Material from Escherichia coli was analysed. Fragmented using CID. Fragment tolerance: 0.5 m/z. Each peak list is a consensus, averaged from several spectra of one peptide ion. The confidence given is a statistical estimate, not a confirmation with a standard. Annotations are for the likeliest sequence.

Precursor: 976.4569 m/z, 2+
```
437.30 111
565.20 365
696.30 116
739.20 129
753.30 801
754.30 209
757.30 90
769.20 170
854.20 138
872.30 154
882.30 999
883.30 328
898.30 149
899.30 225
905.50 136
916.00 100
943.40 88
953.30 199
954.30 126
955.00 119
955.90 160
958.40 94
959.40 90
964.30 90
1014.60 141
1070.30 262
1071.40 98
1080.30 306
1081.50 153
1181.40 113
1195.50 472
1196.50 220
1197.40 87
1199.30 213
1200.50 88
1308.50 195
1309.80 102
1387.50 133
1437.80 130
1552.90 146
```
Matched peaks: 437.30 is y3 +FDR, 565.20 is y4 +Q, 696.30 is y5 +M, 753.30 is y6 +G, 882.30 is y7 +E, 1080.30 is y9 +VV, 1195.50 is y10 +D, 1308.50 is y11 +L, 1437.80 is y12 +E, 757.30 is b7, 872.30 is b8 +D, 1070.30 is b10 +VV, 1199.30 is b11 +E, 1387.50 is b13 +GM, 964.30 is y8-17, 739.20 is b7-18, 854.20 is b8-18, 953.30 is b9-18, 1181.40 is b11-18, 943.40 is a9, 754.30 is y6 13C, 883.30 is y7 13C, 954.30 is b9-18 13C, 1071.40 is b10 13C, 1081.50 is y9 13C, 1196.50 is y10 13C, 1200.50 is b11 13C
Rank 1: TGLQDELDVVEGMQFDR (confident)
PTMs: none
Formula: C82H130N22O31S
Share of listed intensity explained: 79%
Backbone bonds with an ion: 9 of 16
Source protein: Chaperonin GroEL (groEL, P0A6F5)